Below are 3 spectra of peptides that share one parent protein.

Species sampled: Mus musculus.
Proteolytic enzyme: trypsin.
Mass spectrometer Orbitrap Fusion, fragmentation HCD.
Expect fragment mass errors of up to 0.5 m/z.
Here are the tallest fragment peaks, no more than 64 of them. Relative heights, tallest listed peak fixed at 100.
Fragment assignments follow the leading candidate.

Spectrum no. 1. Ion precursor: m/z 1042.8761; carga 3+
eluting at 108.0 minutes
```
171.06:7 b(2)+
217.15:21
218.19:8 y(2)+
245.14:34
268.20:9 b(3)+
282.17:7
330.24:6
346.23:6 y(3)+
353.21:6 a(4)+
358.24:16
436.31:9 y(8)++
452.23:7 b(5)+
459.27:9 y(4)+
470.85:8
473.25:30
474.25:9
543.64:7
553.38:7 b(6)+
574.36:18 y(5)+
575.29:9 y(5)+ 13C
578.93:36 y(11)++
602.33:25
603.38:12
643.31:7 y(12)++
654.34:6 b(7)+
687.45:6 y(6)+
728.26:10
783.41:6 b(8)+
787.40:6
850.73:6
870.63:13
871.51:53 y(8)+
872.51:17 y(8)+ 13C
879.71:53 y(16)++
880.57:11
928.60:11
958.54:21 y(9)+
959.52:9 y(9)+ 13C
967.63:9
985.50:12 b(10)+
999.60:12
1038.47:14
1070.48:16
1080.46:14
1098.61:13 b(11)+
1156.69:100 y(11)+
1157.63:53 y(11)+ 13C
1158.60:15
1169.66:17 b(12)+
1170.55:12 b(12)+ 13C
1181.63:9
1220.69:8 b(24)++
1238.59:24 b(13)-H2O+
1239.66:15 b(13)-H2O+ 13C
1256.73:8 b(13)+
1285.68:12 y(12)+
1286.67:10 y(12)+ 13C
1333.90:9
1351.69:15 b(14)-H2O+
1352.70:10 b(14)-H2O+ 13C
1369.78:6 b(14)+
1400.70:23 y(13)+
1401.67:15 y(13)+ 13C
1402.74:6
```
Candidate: VAPLATTEDSLASIPFIDEPTSPSIDLQAK, probability 99%

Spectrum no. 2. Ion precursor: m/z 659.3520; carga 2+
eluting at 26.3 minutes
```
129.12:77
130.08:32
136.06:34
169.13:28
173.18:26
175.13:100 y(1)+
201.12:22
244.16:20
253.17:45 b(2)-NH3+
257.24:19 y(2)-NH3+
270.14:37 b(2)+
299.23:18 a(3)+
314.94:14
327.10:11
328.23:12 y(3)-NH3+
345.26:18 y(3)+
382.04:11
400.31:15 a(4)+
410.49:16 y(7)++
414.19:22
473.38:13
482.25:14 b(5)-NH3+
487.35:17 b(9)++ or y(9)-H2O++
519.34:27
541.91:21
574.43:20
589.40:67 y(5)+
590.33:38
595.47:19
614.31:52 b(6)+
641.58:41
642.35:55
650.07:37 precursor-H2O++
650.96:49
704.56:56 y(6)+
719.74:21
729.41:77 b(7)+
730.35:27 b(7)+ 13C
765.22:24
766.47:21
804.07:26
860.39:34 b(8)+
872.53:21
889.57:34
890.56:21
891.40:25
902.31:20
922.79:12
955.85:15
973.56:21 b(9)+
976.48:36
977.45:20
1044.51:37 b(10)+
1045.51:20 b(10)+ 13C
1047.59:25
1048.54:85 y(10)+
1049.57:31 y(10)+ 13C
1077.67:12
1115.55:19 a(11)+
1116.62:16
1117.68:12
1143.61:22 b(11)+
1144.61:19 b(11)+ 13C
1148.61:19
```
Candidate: LRGTADDMLAVR, probability 99%

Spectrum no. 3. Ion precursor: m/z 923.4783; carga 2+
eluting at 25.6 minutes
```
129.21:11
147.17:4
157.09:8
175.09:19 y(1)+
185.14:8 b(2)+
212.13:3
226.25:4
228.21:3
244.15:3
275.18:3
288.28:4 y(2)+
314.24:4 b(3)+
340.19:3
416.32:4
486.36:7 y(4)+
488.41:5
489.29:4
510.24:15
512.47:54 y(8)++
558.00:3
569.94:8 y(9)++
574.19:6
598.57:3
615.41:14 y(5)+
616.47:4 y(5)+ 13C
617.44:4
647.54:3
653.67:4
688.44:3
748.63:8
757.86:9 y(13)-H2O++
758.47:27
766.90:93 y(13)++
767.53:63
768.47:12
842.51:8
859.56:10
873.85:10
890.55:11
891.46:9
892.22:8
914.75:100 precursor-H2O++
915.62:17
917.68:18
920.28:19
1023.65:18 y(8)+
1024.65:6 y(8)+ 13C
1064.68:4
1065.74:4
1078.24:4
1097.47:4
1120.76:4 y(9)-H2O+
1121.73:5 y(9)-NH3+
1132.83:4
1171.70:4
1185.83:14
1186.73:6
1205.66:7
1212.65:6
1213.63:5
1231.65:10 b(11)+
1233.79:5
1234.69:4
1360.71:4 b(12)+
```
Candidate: ALEPPAEDHRDEVVLR, probability 99%

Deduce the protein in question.
Rho GTPase-activating protein 23 (Arhgap23, Q69ZH9).

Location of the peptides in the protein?
ALEPPAEDHRDEVVLR (475-490), VAPLATTEDSLASIPFIDEPTSPSIDLQAK (529-558), LRGTADDMLAVR (1371-1382).

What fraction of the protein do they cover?
4% of the protein: 58 of 1483 residues.